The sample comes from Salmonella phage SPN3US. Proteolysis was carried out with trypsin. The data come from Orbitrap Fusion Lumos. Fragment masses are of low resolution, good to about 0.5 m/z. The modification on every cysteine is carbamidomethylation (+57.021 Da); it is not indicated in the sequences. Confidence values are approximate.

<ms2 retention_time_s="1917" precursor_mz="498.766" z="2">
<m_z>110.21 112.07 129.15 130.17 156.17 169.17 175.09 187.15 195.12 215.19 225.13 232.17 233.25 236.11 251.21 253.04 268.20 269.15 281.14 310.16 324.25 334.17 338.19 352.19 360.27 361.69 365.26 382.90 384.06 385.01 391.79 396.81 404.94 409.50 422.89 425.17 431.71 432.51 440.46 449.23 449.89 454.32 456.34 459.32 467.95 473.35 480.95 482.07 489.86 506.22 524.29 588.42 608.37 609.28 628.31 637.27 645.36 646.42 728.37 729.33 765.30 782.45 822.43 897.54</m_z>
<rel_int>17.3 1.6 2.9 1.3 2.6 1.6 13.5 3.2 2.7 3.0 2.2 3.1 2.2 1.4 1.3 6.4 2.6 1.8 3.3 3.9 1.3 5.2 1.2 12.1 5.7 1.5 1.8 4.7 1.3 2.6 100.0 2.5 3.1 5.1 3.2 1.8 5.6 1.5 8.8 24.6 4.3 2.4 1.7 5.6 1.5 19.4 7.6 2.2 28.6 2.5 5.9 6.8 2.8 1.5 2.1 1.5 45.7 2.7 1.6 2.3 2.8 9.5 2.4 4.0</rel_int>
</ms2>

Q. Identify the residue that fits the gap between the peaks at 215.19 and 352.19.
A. A gap of 137.00 fits histidine (H), residue mass 137.06.

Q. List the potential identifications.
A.
* VDHGDIGKR (secure)

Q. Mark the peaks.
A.
175.09: y1
360.27: y3
473.35: y4
588.42: y5
645.36: y6
782.45: y7
391.79: y7++
897.54: y8
449.23: y8++
215.19: b2
352.19: b3
524.29: b5
822.43: b8
628.31: y6-NH3
440.46: y8-H2O++
334.17: b3-H2O
506.22: b5-H2O
187.15: a2
489.86: prec-H2O++
110.21: immonium H
646.42: y6 M+1